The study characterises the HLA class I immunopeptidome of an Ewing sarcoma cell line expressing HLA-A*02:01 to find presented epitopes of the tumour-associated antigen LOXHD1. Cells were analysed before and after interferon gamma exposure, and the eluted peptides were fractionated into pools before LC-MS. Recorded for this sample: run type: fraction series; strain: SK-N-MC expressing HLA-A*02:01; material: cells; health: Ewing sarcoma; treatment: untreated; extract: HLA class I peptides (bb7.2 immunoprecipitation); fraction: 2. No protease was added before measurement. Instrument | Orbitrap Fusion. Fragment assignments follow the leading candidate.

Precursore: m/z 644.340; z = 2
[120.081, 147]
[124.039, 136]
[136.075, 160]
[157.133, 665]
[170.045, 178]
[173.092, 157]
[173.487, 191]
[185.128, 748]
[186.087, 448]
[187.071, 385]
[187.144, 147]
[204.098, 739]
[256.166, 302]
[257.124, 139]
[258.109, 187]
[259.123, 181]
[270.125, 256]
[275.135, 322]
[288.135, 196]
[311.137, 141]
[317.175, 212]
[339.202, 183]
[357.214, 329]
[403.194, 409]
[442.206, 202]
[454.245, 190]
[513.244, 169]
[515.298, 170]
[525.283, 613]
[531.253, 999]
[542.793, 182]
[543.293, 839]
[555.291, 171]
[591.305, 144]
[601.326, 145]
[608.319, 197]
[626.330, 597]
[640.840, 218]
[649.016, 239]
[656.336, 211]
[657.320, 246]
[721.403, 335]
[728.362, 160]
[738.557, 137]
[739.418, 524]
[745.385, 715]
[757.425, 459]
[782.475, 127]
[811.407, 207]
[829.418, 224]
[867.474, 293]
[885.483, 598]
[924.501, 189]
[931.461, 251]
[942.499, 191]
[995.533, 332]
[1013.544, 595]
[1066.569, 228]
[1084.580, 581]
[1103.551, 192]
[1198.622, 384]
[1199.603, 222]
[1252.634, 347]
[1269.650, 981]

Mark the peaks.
{"204.098": "y2 +NA", "275.135": "y3 +A", "403.194": "y5 +GA", "531.253": "y6 +Q", "745.385": "y8 +TI", "931.461": "y9 +W", "1103.551": "y11 +AT", "185.128": "b2 +AL", "256.166": "b3 +A", "357.214": "b4 +T", "543.293": "b5 +W", "757.425": "b7 +TI", "885.483": "b8 +Q", "942.499": "b9 +G", "1013.544": "b10 +A", "1084.580": "b11 +A", "1198.622": "b12 +N", "186.087": "y2-H2O", "187.071": "y2-NH3", "257.124": "y3-H2O", "258.109": "y3-NH3", "728.362": "y8-NH3", "1199.603": "y12-NH3", "339.202": "b4-H2O", "525.283": "b5-H2O", "626.330": "b6-H2O", "739.418": "b7-H2O", "867.474": "b8-H2O", "924.501": "b9-H2O", "995.533": "b10-H2O", "1066.569": "b11-H2O", "157.133": "a2", "515.298": "a5", "173.092": "internal-AT", "270.125": "internal-TW-H2O", "288.135": "internal-TW"}

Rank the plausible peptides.
ALATWTIQGAANA
Confidence: 99%

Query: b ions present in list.
b2, b3, b4, b5, b7, b8, b9, b10, b11 and b12.